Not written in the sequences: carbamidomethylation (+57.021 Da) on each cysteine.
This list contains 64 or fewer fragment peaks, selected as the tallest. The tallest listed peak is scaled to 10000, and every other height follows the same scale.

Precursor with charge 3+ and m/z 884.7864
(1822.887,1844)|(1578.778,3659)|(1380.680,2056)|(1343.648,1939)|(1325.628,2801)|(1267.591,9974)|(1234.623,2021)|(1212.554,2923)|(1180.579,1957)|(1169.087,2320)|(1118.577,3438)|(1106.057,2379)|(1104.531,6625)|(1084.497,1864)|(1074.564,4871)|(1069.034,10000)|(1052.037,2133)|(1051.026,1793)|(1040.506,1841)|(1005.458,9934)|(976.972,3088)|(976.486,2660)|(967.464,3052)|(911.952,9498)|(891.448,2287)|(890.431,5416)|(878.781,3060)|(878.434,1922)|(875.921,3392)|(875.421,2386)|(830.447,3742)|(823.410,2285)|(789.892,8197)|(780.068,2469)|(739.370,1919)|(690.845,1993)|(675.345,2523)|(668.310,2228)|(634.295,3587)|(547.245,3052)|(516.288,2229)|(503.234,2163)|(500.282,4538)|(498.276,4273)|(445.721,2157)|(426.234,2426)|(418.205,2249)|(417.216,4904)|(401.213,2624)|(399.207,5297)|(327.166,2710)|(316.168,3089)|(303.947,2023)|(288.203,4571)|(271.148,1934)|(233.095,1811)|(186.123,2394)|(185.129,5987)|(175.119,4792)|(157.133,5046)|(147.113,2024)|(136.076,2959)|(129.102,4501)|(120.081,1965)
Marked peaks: 175.119 is y1 +R, 418.205 is y3 +NE, 547.245 is y4 +E, 675.345 is y5 +K, 890.431 is y7 +SQ, 445.721 is y7 2+, 1005.458 is y8 +D, 503.234 is y8 2+, 1104.531 is y9 +V, 1267.591 is y10 +Y, 634.295 is y10 2+, 1380.680 is y11 +I, 690.845 is y11 2+, 1578.778 is y13 +PT, 789.892 is y13 2+, 1822.887 is y15 +PF, 911.952 is y15 2+, 976.486 is y16 2+ +E, 1040.506 is y17 2+ +K, 1069.034 is y18 2+ +G, 1118.577 is y19 2+ +V, 1169.087 is y20 2+ +T, 1234.623 is y21 2+ +M, 823.410 is y21 3+, 185.129 is b2 +AL, 316.168 is b3 +M, 417.216 is b4 +T, 516.288 is b5 +V, 830.447 is b8 +GKE, 1074.564 is b10 +PF, 967.464 is y16-H2O 2+, 399.207 is b4-H2O, 498.276 is b5-H2O, 157.133 is a2, 878.781 is prec-H2O 3+, 186.123 is int(GK), 233.095 is int(MT), 120.081 is imm(F), 136.076 is imm(Y)
Matches:
  ALMTVGKEPFPTIYVDSQKENER | high
Modifications: none
Calculated mass: 2651.3265 Da
Error: +4.1 ppm
Bond coverage: 17 of 22
Protein's organism: Homo sapiens
Stretches of unproven order: A1-L2, P9-F10, P11-T12, S17-Q18, N21-E22

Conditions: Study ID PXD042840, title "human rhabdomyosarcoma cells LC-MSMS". Derived from Homo sapiens. Sample conditions: run type: blank. Proteolysis was carried out with trypsin. The peptide ions were fragmented by HCD; the mass spectrometer was Q Exactive HF.